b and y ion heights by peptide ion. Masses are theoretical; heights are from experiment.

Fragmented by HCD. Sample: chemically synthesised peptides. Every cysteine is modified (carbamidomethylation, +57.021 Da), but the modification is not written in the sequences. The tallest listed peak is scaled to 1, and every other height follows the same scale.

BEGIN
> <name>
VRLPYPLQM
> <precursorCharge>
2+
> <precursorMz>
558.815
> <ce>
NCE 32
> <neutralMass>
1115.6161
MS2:
629.377: 1.000 b5
839.514: 0.500 b7
363.719: 0.170 b6 2+
278.117: 0.140 y2
150.058: 0.130 y1
967.572: 0.100 b8
369.261: 0.070 b3
488.254: 0.070 y4
256.177: 0.040 b2
420.261: 0.040 b7 2+
315.192: 0.030 b5 2+
466.314: 0.030 b4
726.430: 0.030 b6
END

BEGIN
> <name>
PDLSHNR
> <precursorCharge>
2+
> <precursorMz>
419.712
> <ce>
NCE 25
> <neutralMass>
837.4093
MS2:
626.337: 1.000 y5
741.364: 0.970 y6
213.087: 0.800 b2
513.253: 0.750 y4
313.672: 0.300 y5 2+
426.221: 0.290 y3
371.186: 0.280 y6 2+
326.171: 0.200 b3
289.162: 0.120 y2
175.119: 0.080 y1
413.203: 0.060 b4
550.262: 0.040 b5
257.130: 0.020 y4 2+
664.305: 0.010 b6
END

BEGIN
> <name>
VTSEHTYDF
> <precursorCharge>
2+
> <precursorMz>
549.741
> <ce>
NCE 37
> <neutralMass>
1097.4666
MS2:
166.086: 1.000 y1
201.123: 0.400 b2
281.113: 0.330 y2
682.283: 0.280 y5
999.405: 0.230 y8
898.358: 0.220 y7
655.305: 0.160 b6
554.257: 0.140 b5
933.395: 0.110 b8
811.326: 0.050 y6
500.206: 0.040 y8 2+
818.368: 0.030 b7
467.201: 0.020 b8 2+
545.224: 0.020 y4
END

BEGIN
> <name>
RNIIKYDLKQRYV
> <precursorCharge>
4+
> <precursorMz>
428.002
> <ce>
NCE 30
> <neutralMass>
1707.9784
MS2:
565.309: 1.000 y4
452.256: 0.970 b7 2+
384.235: 0.940 b3
403.748: 0.910 y6 2+
497.319: 0.580 b4
606.840: 0.550 y9 2+
271.151: 0.340 b2
542.793: 0.280 y8 2+
347.206: 0.270 y5 2+
693.404: 0.190 y5
437.251: 0.160 y3
625.414: 0.150 b5
394.742: 0.120 b6 2+
461.261: 0.070 y7 2+
508.798: 0.070 b8 2+
921.515: 0.070 y7
806.488: 0.060 y6
1084.579: 0.060 y8
663.382: 0.050 y10 2+
118.086: 0.030 y1
281.150: 0.030 y2
476.953: 0.030 b11 3+
572.846: 0.030 b9 2+
903.505: 0.030 b7
404.896: 0.020 y9 3+
480.285: 0.020 y11 3+
442.591: 0.010 y10 3+
531.307: 0.010 b12 3+
788.478: 0.010 b6
END

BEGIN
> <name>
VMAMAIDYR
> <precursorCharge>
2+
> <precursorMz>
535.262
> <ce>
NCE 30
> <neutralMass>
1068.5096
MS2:
839.408: 1.000 y7
338.182: 0.420 y2
231.116: 0.350 b2
637.330: 0.300 y5
768.371: 0.290 y6
302.153: 0.220 b3
970.448: 0.140 y8
566.293: 0.130 y4
453.209: 0.060 y3
175.119: 0.030 y1
END

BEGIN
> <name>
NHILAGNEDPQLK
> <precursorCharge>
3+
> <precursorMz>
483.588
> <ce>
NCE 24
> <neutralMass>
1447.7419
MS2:
485.308: 1.000 y4
549.314: 0.380 b5
600.335: 0.340 y5
478.277: 0.320 b4
606.336: 0.240 b6
365.193: 0.200 b3
729.378: 0.190 y6
720.379: 0.170 b7
252.109: 0.140 b2
243.158: 0.120 y4 2+
147.113: 0.110 y1
260.197: 0.070 y2
425.214: 0.060 b8 2+
964.448: 0.040 b9
275.161: 0.030 b5 2+
422.214: 0.030 y7 2+
900.442: 0.030 y8
300.671: 0.020 y5 2+
303.672: 0.020 b6 2+
360.693: 0.020 b7 2+
388.255: 0.020 y3
843.421: 0.020 y7
849.421: 0.020 b8
END